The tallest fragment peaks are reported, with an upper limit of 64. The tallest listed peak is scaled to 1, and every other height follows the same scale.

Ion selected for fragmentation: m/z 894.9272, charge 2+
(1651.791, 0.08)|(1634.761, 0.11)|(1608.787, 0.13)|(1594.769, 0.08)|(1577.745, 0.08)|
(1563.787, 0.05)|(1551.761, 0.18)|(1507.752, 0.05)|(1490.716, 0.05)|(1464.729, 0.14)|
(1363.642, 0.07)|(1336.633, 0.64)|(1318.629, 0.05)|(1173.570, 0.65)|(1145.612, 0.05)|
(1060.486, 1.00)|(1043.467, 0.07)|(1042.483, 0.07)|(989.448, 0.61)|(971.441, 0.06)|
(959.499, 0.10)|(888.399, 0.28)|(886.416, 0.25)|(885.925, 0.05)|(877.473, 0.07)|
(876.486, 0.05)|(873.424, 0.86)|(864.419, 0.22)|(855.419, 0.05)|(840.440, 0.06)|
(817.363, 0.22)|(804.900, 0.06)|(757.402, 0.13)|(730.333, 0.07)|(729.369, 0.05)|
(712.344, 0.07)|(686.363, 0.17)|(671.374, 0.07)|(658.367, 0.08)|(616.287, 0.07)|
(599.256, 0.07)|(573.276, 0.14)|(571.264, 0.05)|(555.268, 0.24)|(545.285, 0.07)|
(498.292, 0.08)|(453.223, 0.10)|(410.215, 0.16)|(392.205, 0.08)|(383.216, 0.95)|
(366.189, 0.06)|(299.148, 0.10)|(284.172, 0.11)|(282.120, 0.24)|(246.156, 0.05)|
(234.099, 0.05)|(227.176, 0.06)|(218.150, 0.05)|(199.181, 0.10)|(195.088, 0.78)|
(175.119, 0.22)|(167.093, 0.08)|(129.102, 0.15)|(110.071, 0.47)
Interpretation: (carb)-HGSKYLATASTMDHAR (confidence 0.90) / HGSK(carb)YLATASTMDHAR (confidence 0.05)
PTMs: carbamylation on the N-terminus | Elemental formula: C74H117N25O25S | Precursor error: +1.4 ppm | Bonds covered: 13 of 15 | Species: Homo sapiens | Precursor neutral mass: 1787.840 Da | Stretches of unproven order: T11-D13
Identified fragments for the leading candidate: imm. H 110.071 | y_1 175.119 | y_2 246.156 | y_3-NH3 366.189 | y_3 383.216 | b_4 453.223 | b_5-NH3 599.256 | b_5 616.287 | b_6-NH3 712.344 | b_6 729.369 | y_6 730.333 | y_15 2+ 804.900 | y_7 817.363 | parent-H2O 2+ 885.925 | parent-NH3 2+ 886.416 | y_8 888.399 | y_9-H2O 971.441 | y_9 989.448 | y_10-NH3 1043.467 | y_10 1060.486 | y_11 1173.570 | y_12-H2O 1318.629 | y_12 1336.633 | y_13 1464.729 | y_14 1551.761 | y_15 1608.787

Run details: This one is from Homo sapiens. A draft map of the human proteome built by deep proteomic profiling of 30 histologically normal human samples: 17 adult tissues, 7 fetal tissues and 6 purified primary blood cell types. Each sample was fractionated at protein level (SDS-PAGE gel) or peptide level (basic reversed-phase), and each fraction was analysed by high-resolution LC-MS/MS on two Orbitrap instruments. The enzyme used for digestion was trypsin. Fragmented by HCD.